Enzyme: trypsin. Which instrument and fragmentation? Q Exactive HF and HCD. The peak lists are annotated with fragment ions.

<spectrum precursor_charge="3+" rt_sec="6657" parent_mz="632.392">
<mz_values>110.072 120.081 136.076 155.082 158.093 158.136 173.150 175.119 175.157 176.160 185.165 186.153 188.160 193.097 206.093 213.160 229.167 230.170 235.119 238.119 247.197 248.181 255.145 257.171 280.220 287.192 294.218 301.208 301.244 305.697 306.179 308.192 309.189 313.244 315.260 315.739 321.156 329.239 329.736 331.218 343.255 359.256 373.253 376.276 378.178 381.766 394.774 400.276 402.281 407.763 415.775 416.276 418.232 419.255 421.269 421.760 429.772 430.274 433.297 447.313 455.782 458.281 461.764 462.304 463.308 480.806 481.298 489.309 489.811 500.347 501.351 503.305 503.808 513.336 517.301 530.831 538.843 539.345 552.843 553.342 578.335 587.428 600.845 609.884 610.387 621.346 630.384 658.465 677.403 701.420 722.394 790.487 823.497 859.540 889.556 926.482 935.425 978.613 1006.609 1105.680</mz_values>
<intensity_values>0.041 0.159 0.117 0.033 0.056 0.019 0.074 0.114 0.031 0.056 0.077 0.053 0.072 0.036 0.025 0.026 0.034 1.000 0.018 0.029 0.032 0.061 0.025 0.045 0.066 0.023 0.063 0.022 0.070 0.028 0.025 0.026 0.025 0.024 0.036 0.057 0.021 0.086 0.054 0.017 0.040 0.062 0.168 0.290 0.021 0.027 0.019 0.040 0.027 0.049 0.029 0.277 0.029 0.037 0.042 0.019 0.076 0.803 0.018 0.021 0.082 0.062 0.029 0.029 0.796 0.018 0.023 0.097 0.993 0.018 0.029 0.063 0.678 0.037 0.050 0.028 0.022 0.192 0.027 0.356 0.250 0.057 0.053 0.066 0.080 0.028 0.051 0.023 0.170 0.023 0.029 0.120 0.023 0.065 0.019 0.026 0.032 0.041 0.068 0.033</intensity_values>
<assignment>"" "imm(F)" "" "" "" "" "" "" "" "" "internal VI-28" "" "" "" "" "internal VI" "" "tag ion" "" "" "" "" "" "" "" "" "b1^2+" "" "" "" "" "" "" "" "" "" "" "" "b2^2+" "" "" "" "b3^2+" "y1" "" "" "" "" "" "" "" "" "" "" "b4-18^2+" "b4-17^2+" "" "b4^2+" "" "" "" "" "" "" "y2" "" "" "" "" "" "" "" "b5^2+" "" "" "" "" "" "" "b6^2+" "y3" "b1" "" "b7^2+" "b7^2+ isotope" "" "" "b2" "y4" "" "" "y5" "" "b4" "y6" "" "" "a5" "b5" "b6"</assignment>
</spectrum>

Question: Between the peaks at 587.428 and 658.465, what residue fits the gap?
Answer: gap=71.037; residue=alanine (A); residue mass=71.037

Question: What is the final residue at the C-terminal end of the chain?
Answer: K (lysine).

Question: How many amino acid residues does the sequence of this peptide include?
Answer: Residues: 11.

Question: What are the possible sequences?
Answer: (+229.16)-K(+229.16)ASNFVIVDSK(+229.16)
How sure: 99%

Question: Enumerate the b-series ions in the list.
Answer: b1, b2, b3, b4, b5, b6 and b7.